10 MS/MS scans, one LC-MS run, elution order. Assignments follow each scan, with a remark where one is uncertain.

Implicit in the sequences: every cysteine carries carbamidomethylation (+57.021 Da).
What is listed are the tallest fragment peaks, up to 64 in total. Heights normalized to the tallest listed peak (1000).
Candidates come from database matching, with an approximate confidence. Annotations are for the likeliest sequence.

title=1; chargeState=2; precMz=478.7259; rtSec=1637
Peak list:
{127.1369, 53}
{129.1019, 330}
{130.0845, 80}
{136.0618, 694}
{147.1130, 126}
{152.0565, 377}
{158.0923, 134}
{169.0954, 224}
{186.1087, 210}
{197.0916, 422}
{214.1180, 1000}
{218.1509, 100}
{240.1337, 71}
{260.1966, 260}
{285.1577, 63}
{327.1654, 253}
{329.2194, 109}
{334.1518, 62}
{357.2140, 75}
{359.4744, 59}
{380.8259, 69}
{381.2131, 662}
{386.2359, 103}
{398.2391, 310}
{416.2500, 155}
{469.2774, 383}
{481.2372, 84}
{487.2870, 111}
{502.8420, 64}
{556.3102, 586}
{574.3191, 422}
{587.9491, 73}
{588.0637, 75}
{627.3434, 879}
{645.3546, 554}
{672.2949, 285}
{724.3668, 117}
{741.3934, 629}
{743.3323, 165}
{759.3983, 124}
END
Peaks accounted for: y1 +K at 147.1130, y2 +L at 260.1966, y6 at 672.2949, y7 +A at 743.3323, b2 +VN at 214.1180, b3 +A at 285.1577, y1-18 at 129.1019, y1-17 at 130.0845, y3-98 at 329.2194, y4-98 at 416.2500, y5-98 at 487.2870, y6-98 at 574.3191, y7-98 at 645.3546, y8-98 at 759.3983, b2-17 at 197.0916
Interpretation: VNASASS(+79.97)LK
Chance of being right: 0.75
Alternative assignments: VNASAS(+79.97)SLK - 0.20
These differ only in where the modification sits.

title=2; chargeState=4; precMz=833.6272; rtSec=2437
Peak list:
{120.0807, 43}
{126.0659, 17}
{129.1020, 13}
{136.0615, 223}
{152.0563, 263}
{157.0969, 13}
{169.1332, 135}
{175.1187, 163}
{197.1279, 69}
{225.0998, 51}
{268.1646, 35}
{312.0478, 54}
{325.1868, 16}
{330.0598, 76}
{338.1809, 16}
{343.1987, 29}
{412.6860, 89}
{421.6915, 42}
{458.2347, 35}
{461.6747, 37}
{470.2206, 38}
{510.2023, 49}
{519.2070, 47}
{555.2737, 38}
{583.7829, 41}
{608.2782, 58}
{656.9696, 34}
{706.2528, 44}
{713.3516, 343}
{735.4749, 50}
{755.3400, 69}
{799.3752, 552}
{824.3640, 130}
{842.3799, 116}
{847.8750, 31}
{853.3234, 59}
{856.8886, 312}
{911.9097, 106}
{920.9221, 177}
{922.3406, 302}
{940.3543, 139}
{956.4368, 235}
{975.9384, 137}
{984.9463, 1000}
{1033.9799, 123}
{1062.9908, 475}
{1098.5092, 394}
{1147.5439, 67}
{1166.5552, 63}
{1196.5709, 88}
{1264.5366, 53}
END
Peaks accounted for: y1 +R at 175.1187, y4 +PAD at 458.2347, y12^2 at 713.3516, y14^2 +GD at 799.3752, y15^2 +D at 856.8886, y16^2 +Q at 920.9221, y17^2 +A at 956.4368, y18^2 +G at 984.9463, y18^3 at 656.9696, y20^2 +GV at 1062.9908, y21^2 +A at 1098.5092, y23^2 +PV at 1196.5709, b2 +HS at 225.0998, b3 +L at 338.1809, b7 at 706.2528, b8 +F at 853.3234, b9 +S at 940.3543, b10^2 +P at 519.2070, b13 +VAG at 1264.5366, y16-18^2 at 911.9097, y18-18^2 at 975.9384, b7-98 at 608.2782, b8-98 at 755.3400, b9-98 at 842.3799, b9-18 at 922.3406, b9-98^2 at 421.6915, b9-18^2 at 461.6747, b10-98^2 at 470.2206, b10-18^2 at 510.2023, b12-98^2 at 555.2737, b13-98 at 1166.5552, b13-98^2 at 583.7829, int. GV-28 at 129.1020, int. GV at 157.0969, int. PV-28 at 169.1332, int. PV at 197.1279, int. PVA at 268.1646, int. PVAG at 325.1868, immonium F at 120.0807
Interpretation: HSLS(+79.97)SGGFSPVAGVGAQDGDYQRPHSAQPADR
Chance of being right: 0.60
Alternative assignments: HSLSS(+79.97)GGFSPVAGVGAQDGDYQRPHSAQPADR - 0.35
These differ only in where the modification sits.

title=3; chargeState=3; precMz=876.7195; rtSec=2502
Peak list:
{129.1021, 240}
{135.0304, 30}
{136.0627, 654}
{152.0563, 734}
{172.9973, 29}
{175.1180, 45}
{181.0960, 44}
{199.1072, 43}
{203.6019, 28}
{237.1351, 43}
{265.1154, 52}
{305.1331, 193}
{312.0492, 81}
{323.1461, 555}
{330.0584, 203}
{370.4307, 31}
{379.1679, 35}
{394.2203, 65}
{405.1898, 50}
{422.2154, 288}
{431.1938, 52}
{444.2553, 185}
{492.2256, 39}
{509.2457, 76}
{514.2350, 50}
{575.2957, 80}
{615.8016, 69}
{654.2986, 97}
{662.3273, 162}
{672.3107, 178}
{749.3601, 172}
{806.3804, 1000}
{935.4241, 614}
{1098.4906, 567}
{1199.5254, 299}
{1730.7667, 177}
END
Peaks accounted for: y1 +R at 175.1180, b3 +ANH at 323.1461, b4 +V at 422.2154, b5 +S at 509.2457, b6 +Y at 672.3107, b11^2 at 615.8016, y4-98 at 444.2553, y5-98 at 575.2957, y6-98 at 662.3273, y7-98 at 749.3601, y8-98 at 806.3804, y9-98 at 935.4241, y10-98 at 1098.4906, y11-98 at 1199.5254, y16-98 at 1730.7667, b3-18 at 305.1331, b4-17 at 405.1898, b5-17 at 492.2256, b6-18 at 654.2986, a4 at 394.2203, int. PT-18 at 181.0960, int. PT at 199.1072, int. HV at 237.1351, int. PTMT at 431.1938
Interpretation: ANHVSYKPTMTTTYEGSSMS(+79.97)LSR
Chance of being right: 0.50
Alternative assignments: ANHVSYKPTMTTTYEGSSMSLS(+79.97)R - 0.50
These differ only in where the modification sits.

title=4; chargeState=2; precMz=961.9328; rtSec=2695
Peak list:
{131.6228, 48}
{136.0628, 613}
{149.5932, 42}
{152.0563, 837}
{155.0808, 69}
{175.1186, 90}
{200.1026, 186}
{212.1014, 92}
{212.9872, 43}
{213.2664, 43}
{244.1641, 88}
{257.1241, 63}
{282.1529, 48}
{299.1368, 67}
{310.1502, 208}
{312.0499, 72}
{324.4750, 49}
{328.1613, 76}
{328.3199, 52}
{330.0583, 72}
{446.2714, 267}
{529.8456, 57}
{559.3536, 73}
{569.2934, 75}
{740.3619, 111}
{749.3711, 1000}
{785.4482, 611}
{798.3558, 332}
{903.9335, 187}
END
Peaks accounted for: y1 +R at 175.1186, y4 +SAL at 446.2714, y5 +L at 559.3536, y7 +PE at 785.4482, y17^2 at 798.3558, b2 +QA at 200.1026, b3 +G at 257.1241, b4 +A at 328.1613, y17-98^2 at 749.3711, b4-18 at 310.1502, int. PG at 155.0808, int. PGG at 212.1014, int. PGGS at 299.1368
Interpretation: QAGAPGGSSGSGGS(+79.97)PELSALR
Chance of being right: 0.65
Alternative assignments: QAGAPGGSSGS(+79.97)GGSPELSALR - 0.10; QAGAPGGSS(+79.97)GSGGSPELSALR - 0.05
These differ only in where the modification sits.

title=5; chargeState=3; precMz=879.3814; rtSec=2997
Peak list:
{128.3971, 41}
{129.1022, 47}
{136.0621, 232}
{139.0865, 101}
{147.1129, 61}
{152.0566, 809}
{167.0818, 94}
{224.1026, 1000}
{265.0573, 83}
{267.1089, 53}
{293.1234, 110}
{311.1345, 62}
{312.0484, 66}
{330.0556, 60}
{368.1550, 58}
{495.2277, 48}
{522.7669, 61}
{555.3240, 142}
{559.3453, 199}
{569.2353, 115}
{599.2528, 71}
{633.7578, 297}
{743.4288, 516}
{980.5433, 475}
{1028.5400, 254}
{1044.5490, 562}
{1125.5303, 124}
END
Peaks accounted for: y1 +K at 147.1129, y5 at 559.3453, y7 +PS at 743.4288, y10 +PGM(+15.99) at 1044.5490, y10^2 at 522.7669, b2 +S(+79.97)P at 265.0573, y1-18 at 129.1022, y10-64 at 980.5433, b2-98 at 167.0818, b3-98 at 224.1026, b4-98 at 311.1345, b5-98 at 368.1550, b12-98^2 at 569.2353, b13-98^2 at 633.7578, int. HE at 267.1089
Interpretation: S(+79.97)PGSGSQSSGWHEVEPGM(+15.99)PSPTTLK
Chance of being right: 0.80

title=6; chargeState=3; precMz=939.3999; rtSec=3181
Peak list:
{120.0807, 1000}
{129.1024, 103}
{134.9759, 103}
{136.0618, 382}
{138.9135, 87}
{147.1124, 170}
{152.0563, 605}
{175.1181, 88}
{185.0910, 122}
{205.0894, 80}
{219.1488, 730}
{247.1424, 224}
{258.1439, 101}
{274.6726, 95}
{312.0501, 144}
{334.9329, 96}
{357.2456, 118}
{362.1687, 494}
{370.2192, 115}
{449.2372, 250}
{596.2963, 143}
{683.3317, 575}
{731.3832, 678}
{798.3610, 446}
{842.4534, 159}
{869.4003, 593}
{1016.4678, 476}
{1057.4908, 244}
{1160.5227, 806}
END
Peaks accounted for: y1 +K at 147.1124, y4 +SSQ at 449.2372, y5 +F at 596.2963, y6 +S at 683.3317, y7 +D at 798.3610, y8 +A at 869.4003, y9 +F at 1016.4678, y11 +GS at 1160.5227, b2 +VF at 247.1424, b3 +D at 362.1687, b6 +VNR at 731.3832, y1-18 at 129.1024, y2-17 at 258.1439, b9-98 at 1057.4908, a2 at 219.1488, int. VNR at 370.2192, immonium F at 120.0807
Interpretation: VFDVNRPCS(+79.97)PDSTTGSFADSFSSQK
Chance of being right: 0.85
Alternative assignments: VFDVNRPCSPDS(+79.97)TTGSFADSFSSQK - 0.10
These differ only in where the modification sits.

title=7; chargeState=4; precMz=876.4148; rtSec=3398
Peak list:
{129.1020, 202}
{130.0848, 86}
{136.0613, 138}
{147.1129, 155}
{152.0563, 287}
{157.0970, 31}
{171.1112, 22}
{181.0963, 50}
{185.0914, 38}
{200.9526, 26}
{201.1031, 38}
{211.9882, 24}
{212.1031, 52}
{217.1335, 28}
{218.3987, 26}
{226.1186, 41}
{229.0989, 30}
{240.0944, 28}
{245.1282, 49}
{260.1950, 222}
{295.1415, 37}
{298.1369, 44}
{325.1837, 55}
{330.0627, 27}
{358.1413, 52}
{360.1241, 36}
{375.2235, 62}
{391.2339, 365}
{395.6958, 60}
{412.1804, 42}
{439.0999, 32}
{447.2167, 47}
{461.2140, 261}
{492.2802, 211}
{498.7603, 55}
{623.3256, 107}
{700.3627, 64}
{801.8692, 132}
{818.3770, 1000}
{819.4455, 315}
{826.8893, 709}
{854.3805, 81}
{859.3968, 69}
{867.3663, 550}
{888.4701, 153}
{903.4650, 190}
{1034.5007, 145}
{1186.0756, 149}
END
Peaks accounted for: y1 +K at 147.1129, y3 +PF at 391.2339, y4 +T at 492.2802, y5 +M at 623.3256, y7 +PV at 819.4455, b2 +MP at 229.0989, b3 +E at 358.1413, b8^2 at 461.2140, b9 +L at 1034.5007, y1-18 at 129.1020, y1-17 at 130.0848, y8-98 at 888.4701, b22-18^2 at 1186.0756, a2 at 201.1031, int. PEA at 298.1369, int. LPN at 325.1837, int. PEAN at 412.1804
Interpretation: MPEANQLHLPNLNSQVDSPSSEKS(+79.97)PVMTPFK
Chance of being right: 0.75
Alternative assignments: MPEANQLHLPNLNSQVDS(+79.97)PSSEKSPVMTPFK - 0.10
These differ only in where the modification sits.

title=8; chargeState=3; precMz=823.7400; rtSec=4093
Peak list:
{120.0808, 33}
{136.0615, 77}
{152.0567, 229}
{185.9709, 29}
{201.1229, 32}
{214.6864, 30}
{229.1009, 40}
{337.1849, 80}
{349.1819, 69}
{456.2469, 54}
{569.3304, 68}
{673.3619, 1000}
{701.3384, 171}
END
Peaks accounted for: y3 +SSR at 349.1819, y6 +PNL at 673.3619, y6^2 at 337.1849, b2 +LS at 201.1229, y14-98^2 at 701.3384, b5-18 at 456.2469, b6-18 at 569.3304, int. PM at 229.1009
Interpretation: LSVSSLLAAGAPMSSSAS(+79.97)VPNLSSR
Chance of being right: 0.15
Alternative assignments: LSVSSLLAAGAPMSSS(+79.97)ASVPNLSSR - 0.15; LSVSSLLAAGAPMSS(+79.97)SASVPNLSSR - 0.10; LSVSSLLAAGAPMS(+79.97)SSASVPNLSSR - 0.10
These differ only in where the modification sits.

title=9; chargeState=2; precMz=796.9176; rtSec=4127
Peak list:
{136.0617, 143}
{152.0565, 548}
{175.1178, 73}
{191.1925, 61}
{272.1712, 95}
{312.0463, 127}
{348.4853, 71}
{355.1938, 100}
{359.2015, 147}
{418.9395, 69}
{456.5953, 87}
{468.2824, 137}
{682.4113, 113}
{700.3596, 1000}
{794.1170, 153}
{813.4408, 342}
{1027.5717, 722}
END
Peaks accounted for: y1 +R at 175.1178, y6 at 700.3596, y7 +L at 813.4408, y9 +TL at 1027.5717, b4-98 at 355.1938, b5-98 at 468.2824, b7-98 at 682.4113
Interpretation: LS(+79.97)TAITLLPLEEGR
Chance of being right: 0.45
Alternative assignments: LST(+79.97)AITLLPLEEGR - 0.40
These differ only in where the modification sits.

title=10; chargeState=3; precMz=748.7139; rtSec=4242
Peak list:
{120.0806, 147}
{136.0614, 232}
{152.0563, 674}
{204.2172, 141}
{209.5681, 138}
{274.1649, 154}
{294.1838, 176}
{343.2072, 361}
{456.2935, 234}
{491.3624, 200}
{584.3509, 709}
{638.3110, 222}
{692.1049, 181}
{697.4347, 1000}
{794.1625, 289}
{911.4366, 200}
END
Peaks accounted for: y3 +PAR at 343.2072, y4 +L at 456.2935, y5 +Q at 584.3509, y6 +L at 697.4347, b3-98 at 294.1838, b6-98 at 638.3110
Interpretation: T(+79.97)PLTQDPASITDNLLQLPAR
Chance of being right: 0.75
Alternative assignments: TPLTQDPASIT(+79.97)DNLLQLPAR - 0.05
These differ only in where the modification sits.

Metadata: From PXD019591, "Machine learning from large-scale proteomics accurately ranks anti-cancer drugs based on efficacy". Sampled organism(s): Homo sapiens. Digestion enzyme: trypsin. The spectra were recorded on Q Exactive Plus.